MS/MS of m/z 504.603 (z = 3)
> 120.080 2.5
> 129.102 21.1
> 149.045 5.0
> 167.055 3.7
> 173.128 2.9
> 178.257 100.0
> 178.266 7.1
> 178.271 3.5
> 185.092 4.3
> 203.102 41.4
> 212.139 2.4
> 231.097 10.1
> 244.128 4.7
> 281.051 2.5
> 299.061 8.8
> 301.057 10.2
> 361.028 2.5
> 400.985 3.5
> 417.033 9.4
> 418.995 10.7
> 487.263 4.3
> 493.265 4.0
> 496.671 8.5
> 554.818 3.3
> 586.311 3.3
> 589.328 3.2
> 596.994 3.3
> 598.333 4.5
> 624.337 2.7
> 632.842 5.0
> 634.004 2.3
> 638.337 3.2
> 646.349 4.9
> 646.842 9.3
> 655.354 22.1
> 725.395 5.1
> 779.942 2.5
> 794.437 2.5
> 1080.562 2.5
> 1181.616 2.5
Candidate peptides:
1) KTTWAIKHAASNPS: strong, 90%
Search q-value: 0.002; Protein's organism: Homo sapiens; Observed mass: 1510.787 Da; Order not shown by the fragments: K1-T3, W4-A10, P13-S14
Assigned peaks: 185.092 -> y2-H2O | 203.102 -> y2 | 212.139 -> b2-H2O | 554.818 -> b10^2+ | 589.328 -> b11-H2O^2+ | 598.333 -> b11^2+ | 646.349 -> b12-H2O^2+ | 646.842 -> b12-NH3^2+ | 655.354 -> b12^2+ | 1181.616 -> y11

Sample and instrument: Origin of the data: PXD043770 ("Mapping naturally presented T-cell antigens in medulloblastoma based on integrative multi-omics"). The sample was taken from Homo sapiens. Sample details: material: brain tumor tissue; clinical group: medulloblastoma; extract: HLA class II immunoprecipitation (Tü39 and L243). Enzyme field: none; sample not digested. Recorded with HCD fragmentation (instrument: Orbitrap Fusion Lumos).